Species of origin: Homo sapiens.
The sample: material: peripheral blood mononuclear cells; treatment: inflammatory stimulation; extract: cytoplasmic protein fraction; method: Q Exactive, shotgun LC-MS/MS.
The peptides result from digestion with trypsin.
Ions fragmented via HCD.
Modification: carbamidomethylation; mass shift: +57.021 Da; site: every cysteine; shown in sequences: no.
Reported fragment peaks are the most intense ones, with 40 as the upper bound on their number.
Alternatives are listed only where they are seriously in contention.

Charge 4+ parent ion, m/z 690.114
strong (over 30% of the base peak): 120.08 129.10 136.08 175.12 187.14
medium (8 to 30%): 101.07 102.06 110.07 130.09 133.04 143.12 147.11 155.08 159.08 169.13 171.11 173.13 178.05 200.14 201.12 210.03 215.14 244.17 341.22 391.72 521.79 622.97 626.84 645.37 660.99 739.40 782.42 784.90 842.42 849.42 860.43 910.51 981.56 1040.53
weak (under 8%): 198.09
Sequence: TLSSKVEDLSTCNDLIAKHGTALQR
Estimated confidence: highly likely
Modifications: only the fixed ones | Formula: C115H197N35O41S | Calculated mass: 2756.4127 Da | Matched intensity: 38% | Cleavages seen: 7 of 24 | Protein match: Oxysterol-binding protein 1 (OSBP, P22059) | Protein positions: 213-237 | Residues whose order the peaks leave open: T1-L2, S3-D8, L9-I16, G20-Q24
Marked peaks:
mz,ion
101.07,imm. Q
102.06,imm. E
110.07,imm. H
133.04,imm. C(cam)
175.12,y1
187.14,a2
215.14,b2
391.72,y7++
645.37,y6
782.42,y7
842.42,b8-H2O
860.43,b8
910.51,y8
981.56,y9